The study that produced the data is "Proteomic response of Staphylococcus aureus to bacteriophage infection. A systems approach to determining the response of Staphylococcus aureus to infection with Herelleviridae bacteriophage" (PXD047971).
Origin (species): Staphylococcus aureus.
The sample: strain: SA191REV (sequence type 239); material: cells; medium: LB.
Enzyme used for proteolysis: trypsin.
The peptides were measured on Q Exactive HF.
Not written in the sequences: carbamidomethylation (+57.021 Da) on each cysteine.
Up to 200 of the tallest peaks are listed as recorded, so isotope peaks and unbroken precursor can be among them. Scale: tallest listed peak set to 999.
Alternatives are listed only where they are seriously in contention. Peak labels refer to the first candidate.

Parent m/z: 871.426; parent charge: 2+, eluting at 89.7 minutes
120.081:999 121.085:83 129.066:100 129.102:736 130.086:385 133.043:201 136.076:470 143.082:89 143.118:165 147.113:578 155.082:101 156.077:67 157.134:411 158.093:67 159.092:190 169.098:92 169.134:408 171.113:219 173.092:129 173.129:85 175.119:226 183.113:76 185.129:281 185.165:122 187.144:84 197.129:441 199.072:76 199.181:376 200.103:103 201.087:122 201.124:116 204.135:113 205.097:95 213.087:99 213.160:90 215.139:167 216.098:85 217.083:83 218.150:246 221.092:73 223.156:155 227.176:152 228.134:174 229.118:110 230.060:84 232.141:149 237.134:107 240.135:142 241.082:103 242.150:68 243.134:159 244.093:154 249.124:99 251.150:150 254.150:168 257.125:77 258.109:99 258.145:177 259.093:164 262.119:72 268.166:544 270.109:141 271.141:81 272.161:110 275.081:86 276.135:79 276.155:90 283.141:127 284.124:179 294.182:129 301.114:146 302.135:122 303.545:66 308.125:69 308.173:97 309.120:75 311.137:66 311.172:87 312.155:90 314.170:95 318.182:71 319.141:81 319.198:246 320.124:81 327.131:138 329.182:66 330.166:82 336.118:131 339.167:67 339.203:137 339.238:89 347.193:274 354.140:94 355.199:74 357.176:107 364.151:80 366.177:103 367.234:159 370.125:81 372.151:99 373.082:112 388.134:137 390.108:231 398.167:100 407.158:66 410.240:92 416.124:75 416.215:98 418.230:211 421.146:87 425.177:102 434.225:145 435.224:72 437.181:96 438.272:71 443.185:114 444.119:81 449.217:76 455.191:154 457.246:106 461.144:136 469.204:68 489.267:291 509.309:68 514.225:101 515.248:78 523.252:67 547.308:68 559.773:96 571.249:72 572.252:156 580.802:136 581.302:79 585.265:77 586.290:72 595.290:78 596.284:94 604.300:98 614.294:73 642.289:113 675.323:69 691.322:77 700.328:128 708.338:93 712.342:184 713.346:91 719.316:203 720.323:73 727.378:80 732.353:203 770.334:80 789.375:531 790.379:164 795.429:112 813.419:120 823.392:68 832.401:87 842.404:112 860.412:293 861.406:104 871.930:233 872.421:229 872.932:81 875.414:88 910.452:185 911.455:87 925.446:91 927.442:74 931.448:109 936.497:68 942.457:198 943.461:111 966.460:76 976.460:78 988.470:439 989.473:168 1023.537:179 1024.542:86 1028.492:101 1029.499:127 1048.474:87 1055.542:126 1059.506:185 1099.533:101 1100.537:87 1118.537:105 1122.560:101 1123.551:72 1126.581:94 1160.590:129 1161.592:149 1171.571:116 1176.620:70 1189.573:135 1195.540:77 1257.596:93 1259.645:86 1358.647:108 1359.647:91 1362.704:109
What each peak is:
  147.11 y1
  294.18 y2
  457.25 y3
  586.29 y4
  700.33 y5
  813.42 y6
  942.46 y7
  1055.54 y8
  1126.58 y9
  227.18 b2
  129.10 y1-H2O
  130.09 y1-NH3
  199.18 a2
  120.08 F immonium
  133.04 C(cam) immonium
  136.08 Y immonium
  121.09 F immonium M+1
  943.46 y7 M+1
Peptide: IICNDAIELNEYFK
Assignment confidence: 0.99
Theoretical neutral mass: 1740.8393 Da
Explained intensity: 18%
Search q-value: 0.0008
Protein: tRNA (guanine-N(7)-)-methyltransferase (trmB, P67500)
Position in protein: 91-104
Taxon: Staphylococcus aureus
Measured neutral mass: 1740.837 Da
Apparently also in the isolation window: AIEEEFGVTAAAPVAVAGAAGGADAAAEK/3 at m/z 872.10, with b2 185.13, y2 276.16, b3 314.17, y3 347.19, y4 418.23, y5 489.27, b5 572.25, y8 732.35, y9 789.38, y10 860.41, b8 875.41, y11 931.45, b9 976.46, y12 988.47, y13 1059.51, b11 1118.54, b12 1189.57